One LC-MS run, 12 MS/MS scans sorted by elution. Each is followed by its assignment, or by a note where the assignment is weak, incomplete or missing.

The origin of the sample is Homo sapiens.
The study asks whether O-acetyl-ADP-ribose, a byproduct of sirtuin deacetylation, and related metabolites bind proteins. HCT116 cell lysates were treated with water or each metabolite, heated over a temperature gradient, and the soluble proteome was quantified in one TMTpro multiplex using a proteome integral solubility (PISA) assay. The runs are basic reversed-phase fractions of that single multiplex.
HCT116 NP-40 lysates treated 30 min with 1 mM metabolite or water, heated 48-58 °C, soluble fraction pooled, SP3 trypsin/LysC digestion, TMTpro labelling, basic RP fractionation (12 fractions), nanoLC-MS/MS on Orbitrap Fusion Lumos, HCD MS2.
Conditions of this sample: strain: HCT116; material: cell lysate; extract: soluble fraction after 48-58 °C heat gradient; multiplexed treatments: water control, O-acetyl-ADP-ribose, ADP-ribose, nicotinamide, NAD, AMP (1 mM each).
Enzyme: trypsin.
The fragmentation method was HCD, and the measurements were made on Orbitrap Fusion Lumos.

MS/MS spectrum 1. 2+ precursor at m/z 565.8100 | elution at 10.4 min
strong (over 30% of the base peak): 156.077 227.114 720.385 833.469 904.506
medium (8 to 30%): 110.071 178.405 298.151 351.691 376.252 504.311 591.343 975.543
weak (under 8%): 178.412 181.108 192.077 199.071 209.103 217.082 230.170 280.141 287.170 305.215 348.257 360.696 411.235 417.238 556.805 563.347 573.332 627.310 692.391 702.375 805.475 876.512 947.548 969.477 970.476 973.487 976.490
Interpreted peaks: y1 at 156.077; y2 at 227.114; y3 at 298.151; y4 at 411.235; y6 at 627.310; b1 at 376.252; b2 at 504.311; b3 at 591.343; b4 at 720.385; b5 at 833.469; b6 at 904.506; b7 at 975.543; y2-H2O at 209.103; y3-H2O at 280.141; b3-H2O at 573.332; b4-H2O at 702.375; a1 at 348.257; a3 at 563.347; a4 at 692.391; a5 at 805.475; a6 at 876.512; a7 at 947.548; prec-H2O++ at 556.805; SE-H2O internal at 199.071; SE internal at 217.082; H immonium at 110.071; whole tag at 305.215
Interpretation: (tmtpro)-AQSELAAH
Certainty: 99%
Other candidates: n/a

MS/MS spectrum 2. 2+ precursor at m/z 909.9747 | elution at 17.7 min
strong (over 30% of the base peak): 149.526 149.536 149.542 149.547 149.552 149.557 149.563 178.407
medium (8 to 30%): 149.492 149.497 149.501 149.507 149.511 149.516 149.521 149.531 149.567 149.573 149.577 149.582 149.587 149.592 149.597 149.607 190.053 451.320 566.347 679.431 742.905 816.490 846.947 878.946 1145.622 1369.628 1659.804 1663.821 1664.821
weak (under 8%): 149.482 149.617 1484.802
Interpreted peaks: y1 at 451.320
Interpretation: (tmtpro)-C(cam)SSGDTDEVLK(tmtpro)
Certainty: 50%
Other candidates: none of these (confidence 50%)

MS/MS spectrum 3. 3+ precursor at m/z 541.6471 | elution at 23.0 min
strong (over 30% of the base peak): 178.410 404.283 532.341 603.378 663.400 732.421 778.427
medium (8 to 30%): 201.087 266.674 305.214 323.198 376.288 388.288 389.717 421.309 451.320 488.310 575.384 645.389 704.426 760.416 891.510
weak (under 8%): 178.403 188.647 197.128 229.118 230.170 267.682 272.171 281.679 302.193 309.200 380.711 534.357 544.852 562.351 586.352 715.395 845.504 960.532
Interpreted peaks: y1 at 451.320; y2 at 534.357; y2++ at 267.682; y3 at 663.400; y4 at 778.427; y4++ at 389.717; y5 at 891.510; b1 at 404.283; b2 at 532.341; b3 at 603.378; b4 at 732.421; b5 at 845.504; b6 at 960.532; y3-H2O at 645.389; y3-H2O++ at 323.198; y4-H2O at 760.416; y4-H2O++ at 380.711; b3-NH3 at 586.352; b4-NH3 at 715.395; a1 at 376.288; a3 at 575.384; a4 at 704.426; AE internal at 201.087; LD internal at 229.118; whole tag at 305.214
Interpretation: (tmtpro)-VQAELDET(-h2o)K(tmtpro)
Certainty: 85%
Other candidates: none of these (confidence 15%)

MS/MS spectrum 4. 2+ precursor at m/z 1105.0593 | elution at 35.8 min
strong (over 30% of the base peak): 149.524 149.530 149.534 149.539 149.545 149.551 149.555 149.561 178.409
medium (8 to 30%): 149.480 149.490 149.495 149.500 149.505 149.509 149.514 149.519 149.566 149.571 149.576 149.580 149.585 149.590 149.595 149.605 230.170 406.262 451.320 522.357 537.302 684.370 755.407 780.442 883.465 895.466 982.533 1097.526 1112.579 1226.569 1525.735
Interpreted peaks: y1 at 451.320; y2 at 522.357; y4 at 780.442; y5 at 895.466; y7 at 1097.526; y8 at 1226.569; b1 at 406.262; b2 at 537.302; b3 at 684.370; b4 at 755.407; b5 at 883.465; b6 at 982.533
Interpretation: (tmtpro)-TMFAQVESDDEEAK(tmtpro) at M+1
Certainty: 99%
Other candidates: n/a

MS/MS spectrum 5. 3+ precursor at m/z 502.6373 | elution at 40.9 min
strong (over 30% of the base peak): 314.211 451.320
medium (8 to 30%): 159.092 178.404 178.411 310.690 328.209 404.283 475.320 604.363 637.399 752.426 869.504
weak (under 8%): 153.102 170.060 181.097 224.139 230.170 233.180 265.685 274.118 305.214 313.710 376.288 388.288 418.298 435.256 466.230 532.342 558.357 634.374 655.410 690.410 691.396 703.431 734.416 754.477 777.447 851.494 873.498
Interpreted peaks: y1 at 451.320; y2 at 637.399; y3 at 752.426; y4 at 851.494; b1 at 404.283; b2 at 475.320; b3 at 558.357; b4 at 655.410; b5 at 754.477; b6 at 869.504; y2-NH3++ at 310.690; y3-H2O at 734.416; a1 at 376.288; W immonium at 159.092; whole tag at 305.214
Interpretation: (tmtpro)-VAT(-h2o)PVDWK(tmtpro)
Certainty: 90%
Other candidates: n/a

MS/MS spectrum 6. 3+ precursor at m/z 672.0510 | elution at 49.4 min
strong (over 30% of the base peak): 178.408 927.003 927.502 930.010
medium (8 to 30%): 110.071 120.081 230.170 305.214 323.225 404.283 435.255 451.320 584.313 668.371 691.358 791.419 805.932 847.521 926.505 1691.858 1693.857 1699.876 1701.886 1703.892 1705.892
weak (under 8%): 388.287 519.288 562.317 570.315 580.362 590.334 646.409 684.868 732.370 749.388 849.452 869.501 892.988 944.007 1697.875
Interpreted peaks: y1 at 451.320; y2 at 580.362; y5 at 847.521; y9++ at 684.868; y10++ at 749.388; y11++ at 805.932; b1 at 404.283; b3 at 646.409; whole tag at 305.214
Interpretation: (tmtpro)-VIEEQLEPAVEK(tmtpro) + a sodium ion in place of a proton (+21.982 Da) (site open)
Certainty: 40%
Other candidates: none of these (confidence 60%)

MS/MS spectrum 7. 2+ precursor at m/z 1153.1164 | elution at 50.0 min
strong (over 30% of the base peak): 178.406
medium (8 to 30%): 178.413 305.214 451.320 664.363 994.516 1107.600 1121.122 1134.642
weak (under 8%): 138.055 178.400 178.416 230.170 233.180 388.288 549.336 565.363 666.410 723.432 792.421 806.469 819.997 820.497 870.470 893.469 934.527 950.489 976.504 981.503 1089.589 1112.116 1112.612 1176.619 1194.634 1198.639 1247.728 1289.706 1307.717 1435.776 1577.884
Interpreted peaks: y1 at 451.320; y2 at 565.363; y3 at 666.410; y4 at 723.432; y5 at 870.470; y8 at 1198.639; b2 at 549.336; b3 at 664.363; b4 at 792.421; b5 at 893.469; b6 at 994.516; b7 at 1107.600; b8 at 1194.634; b9 at 1307.717; b10 at 1435.776; y5-CH4SO at 806.469; y6-CH4SO at 934.527; y6-NH3 at 981.503; y8-CH4SO at 1134.642; y9-CH4SO at 1247.728; y12-CH4SO at 1577.884; b6-H2O at 976.504; b7-H2O at 1089.589; b8-H2O at 1176.619; b9-H2O at 1289.706; prec-CH4SO++ at 1121.122; whole tag at 305.214
Interpretation: (tmtpro)-PFDQTTISLQM(ox)GTNK(tmtpro)
Certainty: 99%
Other candidates: n/a

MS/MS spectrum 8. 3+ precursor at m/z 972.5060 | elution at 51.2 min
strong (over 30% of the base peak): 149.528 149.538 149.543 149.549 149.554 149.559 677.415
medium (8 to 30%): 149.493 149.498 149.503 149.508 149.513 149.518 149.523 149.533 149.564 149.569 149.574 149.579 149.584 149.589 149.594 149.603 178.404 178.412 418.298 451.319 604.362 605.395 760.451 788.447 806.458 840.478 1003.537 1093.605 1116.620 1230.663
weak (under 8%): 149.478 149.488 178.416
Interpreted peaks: y1 at 451.319; y3 at 677.415; y4 at 806.458; y7 at 1093.605; b1 at 418.298; b3 at 604.362; b5 at 760.451; b7 at 1003.537; b8 at 1116.620; b9 at 1230.663; y4-H2O at 788.447
Interpretation: (tmtpro)-IADGVNEINTENM(ox)VSSIEPEK(tmtpro) at M+2
Certainty: 95%
Other candidates: n/a

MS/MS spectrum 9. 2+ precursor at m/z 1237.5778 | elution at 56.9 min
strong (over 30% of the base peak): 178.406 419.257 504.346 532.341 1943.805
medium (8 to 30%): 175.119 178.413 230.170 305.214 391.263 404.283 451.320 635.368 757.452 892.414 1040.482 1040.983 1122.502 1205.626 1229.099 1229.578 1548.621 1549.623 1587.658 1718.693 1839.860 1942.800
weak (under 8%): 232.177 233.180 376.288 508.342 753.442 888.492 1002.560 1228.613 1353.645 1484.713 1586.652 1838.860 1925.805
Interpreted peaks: y7 at 892.414; y9 at 1122.502; y13 at 1586.652; y16 at 1942.800; b1 at 419.257; b2 at 532.341; b4 at 757.452; b5 at 888.492; b15++ at 1040.482; a1 at 391.263; a2 at 504.346; whole tag at 305.214; y13 13C at 1587.658
Interpretation: (tmtpro)-NIPQMSFDDTEREPDQTF
Certainty: 90%
Other candidates: n/a

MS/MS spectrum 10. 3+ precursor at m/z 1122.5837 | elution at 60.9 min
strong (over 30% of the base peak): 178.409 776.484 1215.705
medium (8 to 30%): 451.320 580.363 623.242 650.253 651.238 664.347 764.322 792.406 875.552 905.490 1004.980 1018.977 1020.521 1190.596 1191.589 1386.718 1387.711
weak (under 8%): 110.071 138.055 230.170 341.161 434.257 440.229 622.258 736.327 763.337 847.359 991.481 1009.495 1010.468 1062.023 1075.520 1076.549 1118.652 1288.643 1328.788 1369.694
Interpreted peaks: y1 at 451.320; y2 at 580.363; y4 at 776.484; y5 at 875.552; y7 at 1118.652; y8 at 1215.705; y9 at 1328.788; b1 at 434.257; b3 at 664.347; b4 at 792.406; b5 at 905.490; b6 at 1020.521; b8 at 1191.589; b9 at 1288.643; b10 at 1387.711; b16++ at 1018.977; b17++ at 1075.520; b10-H2O at 1369.694; b16-NH3++ at 1010.468; PGW internal at 341.161; PGWV internal at 440.229; PDENGH internal at 650.253; H immonium at 110.071
Interpretation: (tmtpro)-ETEQIN(deam)GNPVPDENGHIPGWVPVEK(tmtpro) at M+1
Certainty: 45%
Other candidates: (tmtpro)-ETEQINGNPVPDEN(deam)GHIPGWVPVEK(tmtpro) at M+1 (confidence 35%); (tmtpro)-ETEQINGN(deam)PVPDENGHIPGWVPVEK(tmtpro) at M+1 (confidence 5%)

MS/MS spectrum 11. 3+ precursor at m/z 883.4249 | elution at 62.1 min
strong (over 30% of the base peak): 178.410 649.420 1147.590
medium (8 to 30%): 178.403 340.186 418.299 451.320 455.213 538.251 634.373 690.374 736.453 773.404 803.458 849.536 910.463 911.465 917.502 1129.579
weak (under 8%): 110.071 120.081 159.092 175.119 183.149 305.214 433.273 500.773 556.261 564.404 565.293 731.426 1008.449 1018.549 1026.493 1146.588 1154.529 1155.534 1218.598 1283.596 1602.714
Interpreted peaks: y1 at 175.119; y6 at 773.404; y7 at 910.463; y9 at 1154.529; b1 at 418.299; b3 at 634.373; b4 at 731.426; b5 at 917.502; b8 at 1218.598; H immonium at 110.071; F immonium at 120.081; W immonium at 159.092; whole tag at 305.214; y7 13C at 911.465; y9 13C at 1155.534
Interpretation: (tmtpro)-LSEPWEGDFQEDHNANLWR at M+1
Certainty: 98%
Other candidates: n/a

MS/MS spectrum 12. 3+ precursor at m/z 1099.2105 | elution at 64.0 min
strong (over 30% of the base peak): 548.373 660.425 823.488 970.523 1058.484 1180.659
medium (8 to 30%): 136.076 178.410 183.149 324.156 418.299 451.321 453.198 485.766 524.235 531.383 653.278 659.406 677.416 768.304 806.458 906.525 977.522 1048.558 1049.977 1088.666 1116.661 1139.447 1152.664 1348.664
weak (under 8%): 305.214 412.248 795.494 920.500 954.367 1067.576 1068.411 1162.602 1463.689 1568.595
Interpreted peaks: y1 at 451.321; y2 at 548.373; y3 at 677.416; y4 at 806.458; y5 at 920.500; y6 at 977.522; y7 at 1048.558; y8 at 1162.602; y10 at 1348.664; y11 at 1463.689; y17++ at 1058.484; b1 at 418.299; b2 at 531.383; b3 at 660.425; b4 at 823.488; b5 at 970.523; b6 at 1067.576; b7 at 1180.659; y3-H2O at 659.406; y17-NH3++ at 1049.977; b5-CH4SO at 906.525; b7-CH4SO at 1116.661; a4 at 795.494; a7 at 1152.664; PPE internal at 324.156; PPEE internal at 453.198; PPEEA internal at 524.235; PPEEAE internal at 653.278; Y immonium at 136.076; whole tag at 305.214
Interpretation: (tmtpro)-LLEYM(ox)PLPPEEAEN(deam)GENAGNEEPK(tmtpro)
Certainty: 98%
Other candidates: n/a